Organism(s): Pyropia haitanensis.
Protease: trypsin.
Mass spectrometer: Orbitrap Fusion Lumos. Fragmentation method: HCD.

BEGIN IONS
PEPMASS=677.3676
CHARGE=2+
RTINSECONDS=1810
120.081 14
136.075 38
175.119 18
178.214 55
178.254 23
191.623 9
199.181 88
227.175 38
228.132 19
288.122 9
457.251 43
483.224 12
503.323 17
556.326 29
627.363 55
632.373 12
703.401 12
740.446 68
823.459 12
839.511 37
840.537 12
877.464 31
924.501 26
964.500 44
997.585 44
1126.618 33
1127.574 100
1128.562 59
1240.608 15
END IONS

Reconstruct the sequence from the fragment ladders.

The precursor m/z of 677.3676 at charge 2+ translates to a neutral mass of 1352.721 Da.

The y-ion series, read from the C-terminus, with a start of 19.018 (water plus a proton):
y(n) 503.323: +484.305 = an unassigned stretch
y(n) 632.373: +129.050 = E
y(n) 703.401: +71.028 = A
y(n) 877.464: +174.063 = a gap that could be A + C, or S + S
y(n) 964.500: +87.036 = S
y(n) 1127.574: +163.074 = Y
Interval from the last y ion to the full peptide (MH+): 226.15 = perhaps L/I + L/I

These singly charged ions give only part of the sequence: [gap 226.15]YS[gap 174.063]AE[gap 484.305].

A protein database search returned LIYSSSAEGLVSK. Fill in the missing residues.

226.15: LI, 226.168 by calculation
174.063: SS, 174.064 by calculation
484.305: GLVSK, 484.301 by calculation
Peptide mass: 1352.719 Da (calculated).

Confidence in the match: secure
Fragment assignments:
  503.323 y5
  632.373 y6
  703.401 y7
  877.464 y9
  964.500 y10
  1127.574 y11
  227.175 b2
  199.181 a2
  288.122 internal-SAE
  136.075 Y immonium